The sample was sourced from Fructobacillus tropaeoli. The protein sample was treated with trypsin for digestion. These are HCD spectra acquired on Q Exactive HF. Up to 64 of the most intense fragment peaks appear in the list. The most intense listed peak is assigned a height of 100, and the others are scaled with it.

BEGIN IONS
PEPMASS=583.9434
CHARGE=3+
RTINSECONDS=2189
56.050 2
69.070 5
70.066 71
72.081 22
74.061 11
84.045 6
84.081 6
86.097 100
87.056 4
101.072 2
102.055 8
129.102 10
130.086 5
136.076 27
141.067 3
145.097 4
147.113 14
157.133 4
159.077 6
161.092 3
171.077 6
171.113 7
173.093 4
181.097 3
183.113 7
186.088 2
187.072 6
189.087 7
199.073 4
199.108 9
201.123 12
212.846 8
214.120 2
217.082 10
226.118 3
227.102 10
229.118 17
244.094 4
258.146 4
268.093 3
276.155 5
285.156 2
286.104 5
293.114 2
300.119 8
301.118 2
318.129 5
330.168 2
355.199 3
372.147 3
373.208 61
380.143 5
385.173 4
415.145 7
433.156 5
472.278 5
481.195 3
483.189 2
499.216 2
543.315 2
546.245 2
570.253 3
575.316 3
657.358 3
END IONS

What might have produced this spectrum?
1. IDTSEYPTGENAVPEK: 99%

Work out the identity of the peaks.
147.113: y1 | 74.061: y1^2 | 276.155: y2 | 373.208: y3 | 472.278: y4 | 543.315: y5 | 657.358: y6 | 229.118: b2 | 330.168: b3 | 546.245: b5 | 129.102: y1-18 | 130.086: y1-17 | 258.146: y2-18 | 355.199: y3-18 | 201.123: a2 | 141.067: int TG-18 | 159.077: int TG | 161.092: int TS-28 | 171.077: int TS-18 | 171.113: int AV | 181.097: int PT-18 | 186.088: int NA | 187.072: int GE | 189.087: int TS | 199.073: int DT-18 | 199.108: int PT | 217.082: int DT | 227.102: int PE | 244.094: int EN | 285.156: int NAV | 293.114: int EY | 300.119: int TSE-18 | 318.129: int TSE | 380.143: int SEY | 385.173: int PTGE | 433.156: int DTSE | 481.195: int TSEY | 499.216: int PTGEN | 570.253: int PTGENA | 70.066: immonium P | 72.081: immonium V | 84.045: immonium E-18 | 84.081: immonium K-17 | 86.097: immonium L/I | 87.056: immonium N | 102.055: immonium E | 136.076: immonium Y

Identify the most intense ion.
The ion observed at m/z 86.097 is immonium L/I. It represents the immonium ion of leucine or isoleucine.

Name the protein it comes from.
Small membrane protein (FTRO_0020100, A0A3F3GZ73), residues 22 to 37.

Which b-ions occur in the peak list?
b2, b3 and b5.

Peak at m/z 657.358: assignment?
m/z: 657.358 | Ion: y6 | Description: the last 6 residues (NAVPEK), charge 1+